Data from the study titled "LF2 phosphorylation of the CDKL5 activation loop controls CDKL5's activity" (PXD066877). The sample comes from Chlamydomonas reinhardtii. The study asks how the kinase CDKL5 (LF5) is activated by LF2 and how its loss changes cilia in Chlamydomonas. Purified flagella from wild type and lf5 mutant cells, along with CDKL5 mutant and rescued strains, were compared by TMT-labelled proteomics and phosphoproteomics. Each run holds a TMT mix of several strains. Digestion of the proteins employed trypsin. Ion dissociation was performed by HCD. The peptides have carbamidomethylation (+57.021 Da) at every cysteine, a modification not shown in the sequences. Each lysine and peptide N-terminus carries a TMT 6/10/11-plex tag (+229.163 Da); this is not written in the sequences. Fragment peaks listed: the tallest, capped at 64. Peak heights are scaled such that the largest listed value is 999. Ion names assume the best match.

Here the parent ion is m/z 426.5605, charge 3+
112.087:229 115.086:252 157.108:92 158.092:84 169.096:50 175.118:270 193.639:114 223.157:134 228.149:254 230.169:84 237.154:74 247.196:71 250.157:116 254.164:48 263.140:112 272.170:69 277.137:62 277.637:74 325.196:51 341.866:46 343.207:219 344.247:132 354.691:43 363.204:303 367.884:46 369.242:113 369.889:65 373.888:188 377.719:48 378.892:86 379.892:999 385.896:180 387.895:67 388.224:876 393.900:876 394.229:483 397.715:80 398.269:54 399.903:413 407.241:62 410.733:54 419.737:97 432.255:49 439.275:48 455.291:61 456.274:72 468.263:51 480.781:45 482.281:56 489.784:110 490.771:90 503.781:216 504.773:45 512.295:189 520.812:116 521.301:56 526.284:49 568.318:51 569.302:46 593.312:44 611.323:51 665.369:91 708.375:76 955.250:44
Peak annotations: 175.12 y1, 343.21 y3, 250.16 y4 2+, 363.20 y6 2+, 193.64 b1 2+, 277.14 b2 2+, 157.11 y1-H2O, 158.09 y1-NH3, 325.20 y3-H2O, 482.28 y4-NH3, 611.32 y5-NH3, 708.38 y6-NH3, 354.69 y6-NH3 2+, 397.72 y7-H3PO4 2+, 455.29 b2-H3PO4, 228.15 b2-H3PO4 2+, 393.90 prec-H3PO4 3+, 112.09 R-NH3 immonium, 230.17 intact tag
Proposed peptide: RS(ph)PERPAR
Certainty: 0.99
Modified residues: phosphorylation on S2
Chemical formula: C47[13C]4H90N18[15N]O17P
Mass error: -0.6 ppm
Intensity explained: 33%
Bond coverage: 5 of 7
Source protein: SAM domain-containing protein (CHLRE_02g111850v5, A0A2K3E336)
Organism: Chlamydomonas reinhardtii
Precursor neutral mass: 1276.660 Da